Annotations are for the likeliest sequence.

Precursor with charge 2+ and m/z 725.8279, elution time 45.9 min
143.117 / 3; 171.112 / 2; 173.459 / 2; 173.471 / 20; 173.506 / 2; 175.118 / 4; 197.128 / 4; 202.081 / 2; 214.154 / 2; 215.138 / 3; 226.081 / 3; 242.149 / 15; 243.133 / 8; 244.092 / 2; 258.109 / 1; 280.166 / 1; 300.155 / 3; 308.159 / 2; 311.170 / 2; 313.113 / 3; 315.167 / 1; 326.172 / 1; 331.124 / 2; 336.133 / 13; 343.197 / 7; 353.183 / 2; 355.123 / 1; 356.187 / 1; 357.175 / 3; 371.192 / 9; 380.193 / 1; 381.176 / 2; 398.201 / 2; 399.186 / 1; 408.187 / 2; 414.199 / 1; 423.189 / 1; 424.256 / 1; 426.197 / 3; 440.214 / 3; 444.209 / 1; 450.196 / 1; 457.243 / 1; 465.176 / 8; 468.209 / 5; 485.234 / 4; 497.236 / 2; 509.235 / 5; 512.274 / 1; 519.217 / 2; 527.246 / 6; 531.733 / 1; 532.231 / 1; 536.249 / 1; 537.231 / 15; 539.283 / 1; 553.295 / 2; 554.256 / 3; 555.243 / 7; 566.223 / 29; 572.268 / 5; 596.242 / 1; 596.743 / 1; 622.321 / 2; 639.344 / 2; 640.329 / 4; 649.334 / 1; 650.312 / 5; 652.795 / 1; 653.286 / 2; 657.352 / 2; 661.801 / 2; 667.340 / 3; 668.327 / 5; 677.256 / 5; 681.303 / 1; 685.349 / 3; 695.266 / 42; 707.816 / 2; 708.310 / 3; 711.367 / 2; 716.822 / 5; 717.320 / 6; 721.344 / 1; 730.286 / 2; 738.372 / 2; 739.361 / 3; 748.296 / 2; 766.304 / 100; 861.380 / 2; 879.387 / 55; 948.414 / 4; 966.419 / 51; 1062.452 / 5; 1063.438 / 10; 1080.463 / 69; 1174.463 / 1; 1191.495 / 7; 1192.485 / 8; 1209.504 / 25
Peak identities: 175.118 y1 +R; 336.133 y2 +C[Carboxymethyl]; 465.176 y3 +E; 566.223 y4 +T; 695.266 y5 +E; 766.304 y6 +A; 879.387 y7 +L; 966.419 y8 +S; 1080.463 y9 +N; 1209.504 y10 +E; 661.801 y11^2+ +L; 242.149 b3 +AGL; 371.192 b4 +E; 485.234 b5 +N; 572.268 b6 +S; 685.349 b7 +L; 677.256 y5-H2O; 748.296 y6-H2O; 861.380 y7-H2O; 948.414 y8-H2O; 1062.452 y9-H2O; 1063.438 y9-NH3; 531.733 y9-H2O^2+; 1191.495 y10-H2O; 1192.485 y10-NH3; 596.743 y10-NH3^2+; 652.795 y11-H2O^2+; 653.286 y11-NH3^2+; 681.303 y12-H2O^2+; 353.183 b4-H2O; 468.209 b5-NH3; 554.256 b6-H2O; 555.243 b6-NH3; 667.340 b7-H2O; 668.327 b7-NH3; 738.372 b8-H2O; 739.361 b8-NH3; 214.154 a3; 343.197 a4; 457.243 a5; 657.352 a7; 716.822 prec-H2O^2+; 717.320 prec-NH3^2+; 143.117 int. GL-CO; 171.112 int. GL; 202.081 int. NS; 215.138 int. LE-CO; 226.081 int. EN-H2O; 243.133 int. LE; 244.092 int. EN; 300.155 int. GLE; 313.113 int. ENS-H2O; 315.167 int. NSL; 331.124 int. ENS; 357.175 int. LEN; 414.199 int. GLEN; 444.209 int. LENS; 532.231 y9-H2O^2+ isotope
Rank 1: AGLENSLAETEC[Carboxymethyl]R - 0.99
Modifications: carboxymethylation on C12 | Theoretical neutral mass: 1449.6406 Da | Precursor error: +0.5 ppm | Share of listed intensity explained: 83% | Bonds covered: 11 of 12 | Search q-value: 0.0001

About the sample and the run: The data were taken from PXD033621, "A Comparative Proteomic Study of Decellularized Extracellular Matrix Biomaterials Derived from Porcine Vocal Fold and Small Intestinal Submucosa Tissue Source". The specimen is from Sus scrofa. Conditions of this sample: material: vocal fold; treatment: native (not decellularized). Protease for the digest: trypsin. Which instrument? Orbitrap Fusion.